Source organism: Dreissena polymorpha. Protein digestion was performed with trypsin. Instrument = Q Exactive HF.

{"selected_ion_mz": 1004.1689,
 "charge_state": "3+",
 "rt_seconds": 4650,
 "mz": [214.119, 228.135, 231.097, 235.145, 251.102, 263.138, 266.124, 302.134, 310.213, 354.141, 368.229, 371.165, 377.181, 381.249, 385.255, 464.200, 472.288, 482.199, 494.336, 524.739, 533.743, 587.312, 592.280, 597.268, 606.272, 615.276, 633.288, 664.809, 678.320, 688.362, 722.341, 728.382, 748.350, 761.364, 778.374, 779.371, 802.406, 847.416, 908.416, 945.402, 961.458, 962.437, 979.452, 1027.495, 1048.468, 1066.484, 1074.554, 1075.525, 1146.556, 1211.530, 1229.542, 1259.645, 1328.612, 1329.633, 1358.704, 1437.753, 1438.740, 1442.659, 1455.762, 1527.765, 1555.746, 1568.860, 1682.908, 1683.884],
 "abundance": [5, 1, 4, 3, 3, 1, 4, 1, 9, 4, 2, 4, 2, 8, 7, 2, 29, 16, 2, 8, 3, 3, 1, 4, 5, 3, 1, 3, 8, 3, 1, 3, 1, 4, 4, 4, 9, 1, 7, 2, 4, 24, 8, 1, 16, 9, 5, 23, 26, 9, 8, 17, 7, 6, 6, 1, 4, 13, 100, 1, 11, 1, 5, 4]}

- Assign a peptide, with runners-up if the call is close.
  TDHQPVTEASYVNIPVIALC[Carbamidomethyl]NTDSPLR
Confidence: confident, 99%
Also possible: n/a

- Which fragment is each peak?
  y13+: 1455.762
y4+: 472.288
y10+: 1146.556
y8+: 962.437
y9+: 1075.525
y11+: 1259.645
b4+: 482.199
b10-H2O+: 1048.468
b13+: 1442.659
b14+: 1555.746
b10+: 1066.484
y7+: 802.406
b11-H2O+: 1211.530
internal-IPV: 310.213
b6+: 678.320
internal-PVIA: 381.249
b10-H2O++: 524.739
b9+: 979.452
b11+: 1229.542
y3+: 385.255
b8+: 908.416
b12+: 1328.612
y12+: 1358.704
internal-VN: 214.119
b11-H2O++: 606.272
y15+: 1682.908
b7+: 779.371
internal-TE: 231.097
b3+: 354.141
b14++: 778.374
y13-NH3+: 1438.740
internal-HQ: 266.124
b7-H2O+: 761.364
y6+: 688.362
b11++: 615.276
internal-SY: 251.102
b10++: 533.743
y13++: 728.382
internal-YV-CO: 235.145
b12++: 664.809
y5+: 587.312
internal-YVN: 377.181
y3-NH3+: 368.229
y8-NH3+: 945.402
internal-PVIAL: 494.336
internal-YV: 263.138
y14+: 1568.860
y4-NH3++: 228.135
internal-TEA: 302.134
y13-H2O+: 1437.753

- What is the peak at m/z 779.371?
  The identity of the m/z 779.371 peak is b7+: the first 7 residues (TDHQPVT), charge 1+.